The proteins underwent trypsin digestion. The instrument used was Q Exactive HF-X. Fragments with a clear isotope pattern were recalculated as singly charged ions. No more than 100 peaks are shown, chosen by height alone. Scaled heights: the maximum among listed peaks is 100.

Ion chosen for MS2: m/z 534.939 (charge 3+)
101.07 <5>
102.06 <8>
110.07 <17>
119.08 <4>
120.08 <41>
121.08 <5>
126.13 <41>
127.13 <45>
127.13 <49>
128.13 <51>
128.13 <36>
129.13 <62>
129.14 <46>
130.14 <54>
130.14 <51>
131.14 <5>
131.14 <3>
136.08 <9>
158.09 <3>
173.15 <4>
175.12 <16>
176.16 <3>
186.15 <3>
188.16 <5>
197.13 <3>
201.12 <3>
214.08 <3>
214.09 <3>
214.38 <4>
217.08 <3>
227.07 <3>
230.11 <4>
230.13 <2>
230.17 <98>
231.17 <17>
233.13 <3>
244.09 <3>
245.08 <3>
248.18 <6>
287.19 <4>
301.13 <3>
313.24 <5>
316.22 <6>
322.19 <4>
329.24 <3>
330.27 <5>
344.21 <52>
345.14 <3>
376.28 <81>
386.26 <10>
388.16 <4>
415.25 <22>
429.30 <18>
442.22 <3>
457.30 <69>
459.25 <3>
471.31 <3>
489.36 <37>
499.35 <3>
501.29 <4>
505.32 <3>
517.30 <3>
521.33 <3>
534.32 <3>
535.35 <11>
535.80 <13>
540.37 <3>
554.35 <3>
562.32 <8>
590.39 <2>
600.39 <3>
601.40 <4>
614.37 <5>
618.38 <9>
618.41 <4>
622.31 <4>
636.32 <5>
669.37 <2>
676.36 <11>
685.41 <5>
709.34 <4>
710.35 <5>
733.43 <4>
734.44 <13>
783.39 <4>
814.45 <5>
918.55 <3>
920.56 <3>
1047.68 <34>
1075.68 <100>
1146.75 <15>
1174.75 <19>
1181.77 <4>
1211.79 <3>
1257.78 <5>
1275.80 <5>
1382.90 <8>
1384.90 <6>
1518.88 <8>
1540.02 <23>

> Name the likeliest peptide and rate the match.
(+229.16)-GQFNAFSYHFR (very strong)

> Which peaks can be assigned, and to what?
101.07,imm Q
110.07,imm H
120.08,imm F
121.08,imm F isotope
126.13,reporter ion
127.13,reporter ion
127.13,reporter ion
128.13,reporter ion
128.13,reporter ion
129.13,reporter ion
129.14,reporter ion
130.14,reporter ion
130.14,reporter ion
131.14,reporter ion
131.14,reporter ion
136.08,imm Y
158.09,y1-NH3
175.12,y1
230.13,y3 2+
230.17,whole tag
231.17,whole tag isotope
287.19,b1
322.19,y2
415.25,b2
442.22,y3-NH3
459.25,y3
562.32,b3
622.31,y4
676.36,b4
709.34,y5

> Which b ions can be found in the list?
b1, b2, b3 and b4.

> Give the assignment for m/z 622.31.
m/z 622.31, ion y4, the last 4 residues (YHFR), charge 1+.

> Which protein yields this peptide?
Peroxidasin homolog (PXDN, Q92626), residues 1323 to 1333.